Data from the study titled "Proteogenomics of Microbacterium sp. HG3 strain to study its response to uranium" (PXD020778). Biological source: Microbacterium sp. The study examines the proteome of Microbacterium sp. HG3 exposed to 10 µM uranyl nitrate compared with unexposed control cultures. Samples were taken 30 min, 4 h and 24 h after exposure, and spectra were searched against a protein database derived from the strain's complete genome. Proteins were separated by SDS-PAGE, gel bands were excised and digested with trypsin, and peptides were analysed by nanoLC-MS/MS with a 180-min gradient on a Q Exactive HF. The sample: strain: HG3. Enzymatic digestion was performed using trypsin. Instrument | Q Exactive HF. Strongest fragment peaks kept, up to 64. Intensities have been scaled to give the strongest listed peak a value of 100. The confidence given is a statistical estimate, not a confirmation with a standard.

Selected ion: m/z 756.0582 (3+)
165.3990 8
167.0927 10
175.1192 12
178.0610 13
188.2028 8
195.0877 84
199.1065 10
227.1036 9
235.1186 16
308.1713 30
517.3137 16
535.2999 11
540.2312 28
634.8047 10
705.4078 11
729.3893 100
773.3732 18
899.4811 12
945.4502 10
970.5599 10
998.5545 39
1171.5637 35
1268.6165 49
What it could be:
- GHILNLGHGVPPETDPDQLTR	0.99
Chemical formula: C98H156N30O32
Calculated monoisotopic mass: 2265.1502 Da
Explained intensity: 88%
Backbone bonds with an ion: 11 of 20
Residues the ladder does not order: G1-H2, L4-N5, L6-G7, H8-G9, P12-E13, T14-D15, P16-D17, Q18-T20
Assignments: 175.12 -> y1, 517.31 -> y4, 729.39 -> y6, 945.45 -> y8, 1171.56 -> y10, 1268.62 -> y11, 634.80 -> y11++, 195.09 -> b2, 308.17 -> b3, 535.30 -> b5, 705.41 -> b7, 899.48 -> b9, 998.55 -> b10, 167.09 -> a2, 970.56 -> a10, 199.11 -> PE-CO internal, 227.10 -> PE internal, 540.23 -> PPETD internal